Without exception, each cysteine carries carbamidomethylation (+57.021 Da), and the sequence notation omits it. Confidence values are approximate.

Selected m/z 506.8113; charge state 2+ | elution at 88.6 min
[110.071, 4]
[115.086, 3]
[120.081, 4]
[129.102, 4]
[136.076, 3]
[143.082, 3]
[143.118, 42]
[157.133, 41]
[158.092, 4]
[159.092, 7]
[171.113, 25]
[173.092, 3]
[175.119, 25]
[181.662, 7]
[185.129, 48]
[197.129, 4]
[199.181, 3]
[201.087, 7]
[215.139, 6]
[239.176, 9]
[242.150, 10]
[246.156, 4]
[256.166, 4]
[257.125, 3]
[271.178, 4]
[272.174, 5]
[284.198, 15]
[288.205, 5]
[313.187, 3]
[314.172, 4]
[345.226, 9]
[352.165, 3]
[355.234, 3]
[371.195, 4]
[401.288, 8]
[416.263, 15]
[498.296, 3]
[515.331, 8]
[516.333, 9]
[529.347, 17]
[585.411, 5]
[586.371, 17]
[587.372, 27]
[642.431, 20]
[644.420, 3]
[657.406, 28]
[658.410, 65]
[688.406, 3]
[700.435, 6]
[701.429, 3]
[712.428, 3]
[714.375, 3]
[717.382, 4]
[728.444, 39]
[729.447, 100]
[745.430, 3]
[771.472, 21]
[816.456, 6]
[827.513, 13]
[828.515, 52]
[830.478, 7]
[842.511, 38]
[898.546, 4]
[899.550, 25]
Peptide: AVAELLAVAR
Match probability: 0.99
Modified residues: none
Elemental formula: C45H81N13O13
Monoisotopic mass: 1011.6077 Da
Bonds covered: 8 of 9
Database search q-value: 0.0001
Taxon: Mycobacterium tuberculosis
Residues the ladder does not order: A1-V2
Fragment matches:
175.119 → y1 +R
246.156 → y2 +A
345.226 → y3 +V
416.263 → y4 +A
529.347 → y5 +L
642.431 → y6 +L
771.472 → y7 +E
842.511 → y8 +A
171.113 → b2 +AV
242.150 → b3 +A
371.195 → b4 +E
158.092 → y1-NH3
143.118 → a2
498.296 → p-NH3++
284.198 → int LAV
355.234 → int LAVA
Probably mixed in: ELADAILIR (2+), giving y2 288.205, b3 314.172, y3 401.288, y5 585.411, y6 700.435

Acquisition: Organism: Mycobacterium tuberculosis H37Rv. Proteins were cut into peptides with trypsin. Instrument for these spectra: Orbitrap Eclipse.